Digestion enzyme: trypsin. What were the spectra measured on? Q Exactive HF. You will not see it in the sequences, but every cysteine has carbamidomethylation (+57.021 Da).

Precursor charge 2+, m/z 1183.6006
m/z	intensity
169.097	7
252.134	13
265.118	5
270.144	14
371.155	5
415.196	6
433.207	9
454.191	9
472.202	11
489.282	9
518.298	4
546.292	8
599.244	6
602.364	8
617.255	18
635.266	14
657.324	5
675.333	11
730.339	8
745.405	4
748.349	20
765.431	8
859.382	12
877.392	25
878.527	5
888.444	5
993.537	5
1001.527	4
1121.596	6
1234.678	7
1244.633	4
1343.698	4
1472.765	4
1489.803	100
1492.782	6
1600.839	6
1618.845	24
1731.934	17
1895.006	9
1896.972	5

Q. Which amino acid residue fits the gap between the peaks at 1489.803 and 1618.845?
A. Measured gap 129.042 versus residue mass 129.043: a match to glutamate (E).

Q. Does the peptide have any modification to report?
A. No modifications to list.

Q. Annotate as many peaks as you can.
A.
ion	m/z
y4	489.282
y5 +L	602.364
y6 +Y	765.431
y8 +DL	993.537
y9 +Q	1121.596
y10 +L	1234.678
y13 +PSA	1489.803
y13++	745.405
y14 +E	1618.845
y15 +L	1731.934
y16 +Y	1895.006
b4	371.155
b5 +T	472.202
b6 +Y	635.266
b7 +L	748.349
b8 +E	877.392
y13-NH3	1472.765
y14-H2O	1600.839
b5-H2O	454.191
b6-H2O	617.255
b7-H2O	730.339
b8-H2O	859.382
internal-PA	169.097
internal-PAT-H2O	252.134
internal-TY	265.118
internal-PAT	270.144
internal-PATY	433.207
internal-PATYL	546.292
internal-PATYLE	675.333

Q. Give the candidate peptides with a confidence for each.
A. SDPATYLEPSALQDLYLGWVK
Assignment confidence: 0.99
Other contenders: none found

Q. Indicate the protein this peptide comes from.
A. Enolase (A0A7M7GCS8), residues 332 to 352 (shared; other genes: 2).

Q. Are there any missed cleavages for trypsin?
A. No, none.